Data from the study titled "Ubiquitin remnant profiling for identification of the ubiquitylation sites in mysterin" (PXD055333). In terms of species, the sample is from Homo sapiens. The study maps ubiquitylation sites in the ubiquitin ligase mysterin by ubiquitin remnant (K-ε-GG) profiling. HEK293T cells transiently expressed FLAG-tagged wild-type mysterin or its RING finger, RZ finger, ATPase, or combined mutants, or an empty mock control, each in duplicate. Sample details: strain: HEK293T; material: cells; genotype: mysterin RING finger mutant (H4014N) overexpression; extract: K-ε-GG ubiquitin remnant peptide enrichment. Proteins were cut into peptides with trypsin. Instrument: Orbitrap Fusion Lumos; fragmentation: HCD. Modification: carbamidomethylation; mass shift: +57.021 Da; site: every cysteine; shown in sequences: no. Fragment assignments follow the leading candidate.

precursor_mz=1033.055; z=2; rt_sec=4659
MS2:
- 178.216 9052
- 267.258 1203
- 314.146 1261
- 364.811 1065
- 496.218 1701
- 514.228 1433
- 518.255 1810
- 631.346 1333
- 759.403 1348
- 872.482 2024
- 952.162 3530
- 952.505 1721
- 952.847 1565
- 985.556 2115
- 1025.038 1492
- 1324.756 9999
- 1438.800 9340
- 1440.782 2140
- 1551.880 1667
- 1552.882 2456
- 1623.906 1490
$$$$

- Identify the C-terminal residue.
  Arginine, symbol R.

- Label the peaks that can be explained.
  518.255 is y(4), 631.346 is y(5), 759.403 is y(6), 872.482 is y(7), 985.556 is y(8), 1324.756 is y(10), 1438.800 is y(11), 1551.880 is y(12), 514.228 is b(5), 496.218 is b(5)-H2O, 314.146 is int. ANQ, 1552.882 is y(12) M+1

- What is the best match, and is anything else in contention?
  1) EANQAINPK(gg)LLQLVEDR	firm, 99%